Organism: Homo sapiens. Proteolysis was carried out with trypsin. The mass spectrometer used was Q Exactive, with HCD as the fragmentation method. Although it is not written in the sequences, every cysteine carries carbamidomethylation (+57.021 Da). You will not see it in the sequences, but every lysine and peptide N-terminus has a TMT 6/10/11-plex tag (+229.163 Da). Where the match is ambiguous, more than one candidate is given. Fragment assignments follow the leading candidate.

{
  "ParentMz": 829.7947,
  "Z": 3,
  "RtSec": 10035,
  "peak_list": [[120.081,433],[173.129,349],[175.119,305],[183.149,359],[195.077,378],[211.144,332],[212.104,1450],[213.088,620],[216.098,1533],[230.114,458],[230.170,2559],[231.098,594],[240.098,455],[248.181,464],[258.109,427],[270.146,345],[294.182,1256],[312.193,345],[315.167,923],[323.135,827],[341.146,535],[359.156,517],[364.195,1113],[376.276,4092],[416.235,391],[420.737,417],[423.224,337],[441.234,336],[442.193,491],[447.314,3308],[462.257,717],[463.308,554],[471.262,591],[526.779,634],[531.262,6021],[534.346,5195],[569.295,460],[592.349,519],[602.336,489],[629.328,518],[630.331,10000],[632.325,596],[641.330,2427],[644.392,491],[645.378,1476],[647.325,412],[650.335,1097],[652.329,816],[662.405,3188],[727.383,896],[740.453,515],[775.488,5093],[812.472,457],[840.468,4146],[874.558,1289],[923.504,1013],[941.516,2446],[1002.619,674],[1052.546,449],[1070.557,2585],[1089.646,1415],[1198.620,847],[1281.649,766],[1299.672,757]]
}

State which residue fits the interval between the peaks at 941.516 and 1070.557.
gap=129.041; residue=glutamate (E); residue mass=129.043

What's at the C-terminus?
Lysine (K).

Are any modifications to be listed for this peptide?
No reportable modification.

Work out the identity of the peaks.
376.276 y_1 +K, 447.314 y_2 +A, 534.346 y_3 +S, 662.405 y_4 +Q, 775.488 y_5 +L, 874.558 y_6 +V, 1002.619 y_7 +Q, 1089.646 y_8 +S, 416.235 b_2 +GE, 531.262 b_3 +D, 630.331 b_4 +V, 727.383 b_5 +P, 840.468 b_6 +L, 941.516 b_7 +T, 1070.557 b_8 +E, 1198.620 b_9 +Q, 1299.672 b_10 +T, 644.392 y_4-H2O, 923.504 b_7-H2O, 1052.546 b_8-H2O, 1281.649 b_10-H2O, 602.336 a_4, 812.472 a_6, 183.149 PL-CO internal, 211.144 PL internal, 212.104 QT-H2O internal, 213.088 TE-H2O internal, 216.098 SQ internal, 230.114 QT internal, 231.098 TE internal, 240.098 EQ-H2O internal, 258.109 EQ internal, 294.182 PLT-H2O internal, 312.193 PLT internal, 315.167 VSQ internal, 341.146 TEQ-H2O internal, 359.156 TEQ internal, 441.234 PLTE internal, 569.295 PLTEQ internal, 230.170 tag ion

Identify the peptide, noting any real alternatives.
1) GEDVPLTEQTVSQVLQSAK 0.99

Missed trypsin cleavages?
No site was missed.

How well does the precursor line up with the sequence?
The error is -0.4 ppm relative to the theoretical m/z of 829.7951.